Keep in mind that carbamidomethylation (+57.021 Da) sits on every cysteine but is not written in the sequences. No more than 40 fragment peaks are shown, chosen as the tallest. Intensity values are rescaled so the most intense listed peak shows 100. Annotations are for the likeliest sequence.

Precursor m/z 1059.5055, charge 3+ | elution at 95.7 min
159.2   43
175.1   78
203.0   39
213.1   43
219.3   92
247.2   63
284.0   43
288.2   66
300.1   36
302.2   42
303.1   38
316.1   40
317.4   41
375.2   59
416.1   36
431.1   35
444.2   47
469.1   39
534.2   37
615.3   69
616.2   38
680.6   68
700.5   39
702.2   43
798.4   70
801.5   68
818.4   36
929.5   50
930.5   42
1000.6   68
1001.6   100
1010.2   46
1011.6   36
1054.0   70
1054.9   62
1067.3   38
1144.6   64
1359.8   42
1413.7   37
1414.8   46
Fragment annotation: 175.1 -> y1 | 288.2 -> y2 | 798.4 -> y8 | 247.2 -> b2
Peptide candidates:
#1 FVSVDLTEPSDYAAVGDVLTSPDGGSGHDIR, low, 60%
Precursor neutral mass: 3175.495 Da

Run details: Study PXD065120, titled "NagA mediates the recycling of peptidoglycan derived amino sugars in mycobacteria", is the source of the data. Sample source (organism): Mycolicibacterium smegmatis. Sample details: material: whole cells; medium: Middlebrook 7H9; time: mid-exponential phase (OD600 0.8); genotype: wild type. Digestion: trypsin. The peptides were measured on Orbitrap Fusion. Fragment masses are of low resolution, good to about 0.5 m/z.